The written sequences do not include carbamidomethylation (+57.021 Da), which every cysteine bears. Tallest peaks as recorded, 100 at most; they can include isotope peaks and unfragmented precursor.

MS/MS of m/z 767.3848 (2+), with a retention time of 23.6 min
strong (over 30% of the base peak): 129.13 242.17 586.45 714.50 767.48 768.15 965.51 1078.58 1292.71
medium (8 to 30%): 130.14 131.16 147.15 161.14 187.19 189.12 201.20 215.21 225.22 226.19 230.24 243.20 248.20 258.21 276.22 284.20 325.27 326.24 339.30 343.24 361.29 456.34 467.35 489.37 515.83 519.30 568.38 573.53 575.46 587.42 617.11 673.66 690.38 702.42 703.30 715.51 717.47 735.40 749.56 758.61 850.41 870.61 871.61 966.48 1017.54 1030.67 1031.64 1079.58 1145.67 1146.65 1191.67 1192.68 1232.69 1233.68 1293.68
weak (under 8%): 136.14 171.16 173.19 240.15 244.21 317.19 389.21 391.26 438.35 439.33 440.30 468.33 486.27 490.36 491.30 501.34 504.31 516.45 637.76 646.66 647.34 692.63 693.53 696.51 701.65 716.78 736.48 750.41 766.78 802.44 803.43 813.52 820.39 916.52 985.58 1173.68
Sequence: IQTLIDDSEKDEK [near certain, 99%]
Mods: none
Chemical formula: C64H108N16O27
Share of listed intensity explained: 30%
Bonds covered: 10 of 12
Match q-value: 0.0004
From protein: Uncharacterized protein (A0A913XQA7)
Observed mass: 1532.755 Da
Fragment assignments: {"129.13": "y1-H2O", "147.15": "y1", "225.22": "b2-NH3", "242.17": "b2", "258.21": "y2-H2O", "276.22": "y2", "325.27": "b3-H2O", "343.24": "b3", "391.26": "y3", "438.35": "b4-H2O", "456.34": "b4", "501.34": "y4-H2O", "519.30": "y4", "735.40": "y6", "736.48": "y6 13C", "758.61": "precursor-H2O(2+)", "850.41": "y7", "965.51": "y8", "966.48": "y8 13C", "1078.58": "y9", "1079.58": "y9 13C", "1191.67": "y10", "1192.68": "y10 13C", "1292.71": "y11", "1293.68": "y11 13C"}

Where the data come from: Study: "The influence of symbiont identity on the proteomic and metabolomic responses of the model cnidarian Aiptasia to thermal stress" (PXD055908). Organism(s): Exaiptasia diaphana. Proteins were proteolysed with trypsin. Fragmentation was carried out by HCD, with Orbitrap Fusion Lumos as the instrument. The fragment scans are low resolution (about ±0.5 m/z).